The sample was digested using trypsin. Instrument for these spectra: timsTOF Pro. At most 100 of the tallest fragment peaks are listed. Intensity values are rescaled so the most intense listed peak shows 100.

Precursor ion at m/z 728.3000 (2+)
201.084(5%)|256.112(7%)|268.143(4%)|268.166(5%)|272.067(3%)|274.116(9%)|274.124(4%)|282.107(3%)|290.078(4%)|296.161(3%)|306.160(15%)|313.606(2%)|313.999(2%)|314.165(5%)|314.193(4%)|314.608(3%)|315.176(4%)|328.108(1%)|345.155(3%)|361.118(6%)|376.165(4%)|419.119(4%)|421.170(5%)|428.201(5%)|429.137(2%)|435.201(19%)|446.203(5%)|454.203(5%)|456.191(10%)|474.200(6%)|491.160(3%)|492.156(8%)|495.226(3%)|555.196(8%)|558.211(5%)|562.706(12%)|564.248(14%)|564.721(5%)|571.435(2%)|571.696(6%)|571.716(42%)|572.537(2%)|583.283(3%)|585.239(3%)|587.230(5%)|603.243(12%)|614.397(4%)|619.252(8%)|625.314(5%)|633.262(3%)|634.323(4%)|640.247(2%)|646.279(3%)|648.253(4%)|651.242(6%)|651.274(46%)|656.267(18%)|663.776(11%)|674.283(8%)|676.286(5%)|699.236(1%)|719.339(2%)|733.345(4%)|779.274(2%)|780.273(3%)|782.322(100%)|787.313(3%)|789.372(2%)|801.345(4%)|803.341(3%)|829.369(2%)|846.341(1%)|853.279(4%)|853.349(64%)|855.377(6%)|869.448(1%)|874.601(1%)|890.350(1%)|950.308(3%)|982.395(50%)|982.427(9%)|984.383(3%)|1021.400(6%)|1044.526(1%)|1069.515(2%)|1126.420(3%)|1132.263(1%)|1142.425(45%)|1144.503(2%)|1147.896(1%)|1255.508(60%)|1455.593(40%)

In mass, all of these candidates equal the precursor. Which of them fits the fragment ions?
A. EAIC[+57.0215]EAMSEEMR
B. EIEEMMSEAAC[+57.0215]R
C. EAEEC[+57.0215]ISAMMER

Answer: A

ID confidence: 0.99
Fragment matches: {"782.322": "y6", "853.349": "y7", "1255.508": "y10", "982.395": "y8", "651.274": "y5", "1142.425": "y9", "571.716": "y9++", "1455.593": "precursor", "435.201": "y3", "656.267": "b6-H2O", "306.160": "y2", "564.248": "y4", "562.706": "y9-H2O++", "603.243": "b5", "663.776": "y11++", "456.191": "b4-H2O", "619.252": "y10-H2O++", "492.156": "int. C[+57.0215]EAM", "674.283": "b6", "361.118": "int. C[+57.0215]EA", "1021.400": "b9", "474.200": "b4", "201.084": "b2", "446.203": "a4", "290.078": "int. C[+57.0215]E", "296.161": "b3-H2O", "272.067": "int. C[+57.0215]E-H2O", "345.155": "int. AIC[+57.0215]", "633.262": "y5-H2O", "787.313": "b7-H2O"}